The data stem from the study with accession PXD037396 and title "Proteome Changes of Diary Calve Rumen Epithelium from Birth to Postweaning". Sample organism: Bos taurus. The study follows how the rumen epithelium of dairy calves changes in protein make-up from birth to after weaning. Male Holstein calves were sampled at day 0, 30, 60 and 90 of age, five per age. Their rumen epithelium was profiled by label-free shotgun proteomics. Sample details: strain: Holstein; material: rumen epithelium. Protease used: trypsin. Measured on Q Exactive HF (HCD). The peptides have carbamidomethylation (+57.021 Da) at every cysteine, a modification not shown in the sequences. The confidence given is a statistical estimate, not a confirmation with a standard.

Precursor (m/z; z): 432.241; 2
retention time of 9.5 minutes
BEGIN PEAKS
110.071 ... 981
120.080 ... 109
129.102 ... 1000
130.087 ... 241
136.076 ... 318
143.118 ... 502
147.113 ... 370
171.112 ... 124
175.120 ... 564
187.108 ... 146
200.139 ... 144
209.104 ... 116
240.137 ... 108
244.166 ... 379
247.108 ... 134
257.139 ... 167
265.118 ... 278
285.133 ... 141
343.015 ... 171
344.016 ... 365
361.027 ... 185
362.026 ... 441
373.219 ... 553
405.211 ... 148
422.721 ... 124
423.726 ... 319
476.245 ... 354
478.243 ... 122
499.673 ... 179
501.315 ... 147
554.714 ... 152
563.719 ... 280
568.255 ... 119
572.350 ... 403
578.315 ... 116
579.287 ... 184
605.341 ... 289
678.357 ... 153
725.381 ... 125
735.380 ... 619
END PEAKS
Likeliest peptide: KGSLTAMR
Est. probability: 99%
Could also be: nothing close
Mods: none | Theoretical neutral mass: 862.4695 Da | Share of listed intensity explained: 16% | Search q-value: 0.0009 | From protein: Glutathione S-transferase kappa (GSTK1, A0AAA9TW47) | Residues: 94-101 | Taxon: Bos taurus | Order not shown by the fragments: S3-L4, T5-M7
Annotated peaks:
175.120,y1
423.726,precursor-NH3 2+
478.243,y4
678.357,y6
735.380,y7